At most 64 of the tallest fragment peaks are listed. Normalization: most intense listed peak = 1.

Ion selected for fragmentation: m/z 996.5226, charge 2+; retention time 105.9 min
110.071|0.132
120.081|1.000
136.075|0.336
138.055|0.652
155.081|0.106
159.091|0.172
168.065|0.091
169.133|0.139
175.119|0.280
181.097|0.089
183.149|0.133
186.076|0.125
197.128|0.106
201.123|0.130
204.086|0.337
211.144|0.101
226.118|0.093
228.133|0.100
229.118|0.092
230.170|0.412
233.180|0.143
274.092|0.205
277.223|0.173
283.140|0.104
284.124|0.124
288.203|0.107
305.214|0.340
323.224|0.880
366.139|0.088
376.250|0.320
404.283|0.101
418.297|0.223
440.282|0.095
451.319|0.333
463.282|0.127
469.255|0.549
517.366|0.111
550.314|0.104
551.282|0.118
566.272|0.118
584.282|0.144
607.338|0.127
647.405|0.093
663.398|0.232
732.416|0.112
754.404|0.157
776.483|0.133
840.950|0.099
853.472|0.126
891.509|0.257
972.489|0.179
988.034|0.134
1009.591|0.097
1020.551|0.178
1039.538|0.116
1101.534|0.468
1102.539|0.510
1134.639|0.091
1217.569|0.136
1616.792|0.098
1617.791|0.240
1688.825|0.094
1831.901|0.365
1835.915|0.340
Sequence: (tmtpro)-ASSIIDELFQDRFF - 99%
Formula: C86[13C]7H139N19[15N]2O27; Explained intensity: 35%; Specificity: one end was not made by the enzyme
Ions assigned:
120.08,imm F
305.21,intact tag
376.25,b(1)
463.28,b(2)
469.26,y(3)
550.31,b(3)
566.27,y(4)-H2O
584.28,y(4)
663.40,b(4)
776.48,b(5)
891.51,b(6)
972.49,y(7)
1020.55,b(7)
1101.53,y(8)
1102.54,y(8) iso1
1616.79,y(13)

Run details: organism=Homo sapiens. The enzyme used for digestion was trypsin. Tandem mass spectra were obtained on Orbitrap Exploris 480 by means of HCD fragmentation.